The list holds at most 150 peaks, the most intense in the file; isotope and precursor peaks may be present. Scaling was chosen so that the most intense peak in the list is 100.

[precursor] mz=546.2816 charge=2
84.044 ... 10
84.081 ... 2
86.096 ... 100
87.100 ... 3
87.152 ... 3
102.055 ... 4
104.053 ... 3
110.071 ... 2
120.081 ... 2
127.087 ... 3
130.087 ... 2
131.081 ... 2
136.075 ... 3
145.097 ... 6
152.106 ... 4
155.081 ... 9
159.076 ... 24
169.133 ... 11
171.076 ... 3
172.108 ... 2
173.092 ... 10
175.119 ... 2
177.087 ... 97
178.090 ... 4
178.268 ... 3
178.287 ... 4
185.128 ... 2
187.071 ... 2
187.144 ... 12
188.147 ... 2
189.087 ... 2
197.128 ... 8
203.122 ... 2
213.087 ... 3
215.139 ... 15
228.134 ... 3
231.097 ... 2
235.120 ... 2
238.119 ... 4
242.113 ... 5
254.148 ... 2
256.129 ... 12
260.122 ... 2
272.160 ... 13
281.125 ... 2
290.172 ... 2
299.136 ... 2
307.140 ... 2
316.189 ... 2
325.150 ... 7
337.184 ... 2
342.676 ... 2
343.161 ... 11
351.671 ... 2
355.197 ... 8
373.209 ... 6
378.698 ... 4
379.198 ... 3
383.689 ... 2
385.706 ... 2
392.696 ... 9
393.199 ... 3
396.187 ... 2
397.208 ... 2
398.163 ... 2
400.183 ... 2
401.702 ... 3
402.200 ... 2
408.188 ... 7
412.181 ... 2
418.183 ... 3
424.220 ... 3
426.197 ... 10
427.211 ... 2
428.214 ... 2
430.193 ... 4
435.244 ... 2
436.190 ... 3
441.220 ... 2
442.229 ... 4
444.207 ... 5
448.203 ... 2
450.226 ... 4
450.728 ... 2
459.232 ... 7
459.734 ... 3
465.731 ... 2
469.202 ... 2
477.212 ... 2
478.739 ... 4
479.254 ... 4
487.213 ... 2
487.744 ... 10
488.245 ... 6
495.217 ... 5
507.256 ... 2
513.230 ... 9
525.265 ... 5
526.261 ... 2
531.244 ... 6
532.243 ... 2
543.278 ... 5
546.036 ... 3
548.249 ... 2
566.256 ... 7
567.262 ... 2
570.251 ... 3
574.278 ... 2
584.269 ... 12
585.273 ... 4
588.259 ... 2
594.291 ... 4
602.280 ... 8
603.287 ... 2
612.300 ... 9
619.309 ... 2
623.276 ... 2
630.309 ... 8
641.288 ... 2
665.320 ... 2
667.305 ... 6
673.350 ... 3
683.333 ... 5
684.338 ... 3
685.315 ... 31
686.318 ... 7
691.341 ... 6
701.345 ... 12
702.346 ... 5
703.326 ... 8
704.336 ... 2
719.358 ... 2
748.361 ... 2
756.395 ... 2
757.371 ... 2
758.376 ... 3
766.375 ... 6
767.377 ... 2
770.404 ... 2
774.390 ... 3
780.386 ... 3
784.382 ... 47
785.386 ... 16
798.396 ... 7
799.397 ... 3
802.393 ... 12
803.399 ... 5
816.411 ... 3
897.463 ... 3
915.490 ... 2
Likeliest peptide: VPGTSTSATLTG (prob. 98%)
Molecular formula: C45H78N12O19
Monoisotopic mass: 1090.5506 Da
Precursor error: -1.8 ppm
Explained intensity: 59%
Bond coverage: 9 of 11
Neutral mass: 1090.549 Da
What each peak is:
- imm L/I, 86.096
- imm L/I M+1, 87.100
- int. PG-CO, 127.087
- int. AT-CO, 145.097
- int. PG, 155.081
- y2-H2O, 159.076
- a2, 169.133
- int. TS-H2O, 171.076
- int. AT, 173.092
- y2, 177.087
- y2 M+1, 178.090
- int. TL-CO, 187.144
- int. TL-CO M+1, 188.147
- int. TS, 189.087
- b2, 197.128
- int. TL, 215.139
- int. PGT-H2O, 238.119
- int. TSA-H2O, 242.113
- b3, 254.148
- int. PGT, 256.129
- int. TSA, 260.122
- y3-H2O, 272.160
- y3, 290.172
- int. TLT, 316.189
- b4-H2O, 337.184
- int. PGTS, 343.161
- b4, 355.197
- y4-H2O, 373.209
- b5-H2O, 424.220
- b5, 442.229
- int. PGTST, 444.207
- b6-H2O, 525.265
- int. PGTSTS, 531.244
- int. PGTSTS M+1, 532.243
- b6, 543.278
- b7-H2O, 612.300
- b7, 630.309
- a8, 673.350
- b8-H2O, 683.333
- b8-H2O M+1, 684.338
- b8, 701.345
- b8 M+1, 702.346
- y8-H2O, 719.358
- b9-H2O, 784.382
- b9-H2O M+1, 785.386
- b9, 802.393
- b9 M+1, 803.399
- b10-H2O, 897.463

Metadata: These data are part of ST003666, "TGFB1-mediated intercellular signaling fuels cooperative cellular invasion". In terms of species, the sample is from Homo sapiens. Recorded for this sample: material: conditioned medium; strain: leader subpopulation. Protein cleavage by trypsin. Fragmentation by HCD; spectra measured on Thermo Orbitrap Fusion Lumos Tribrid.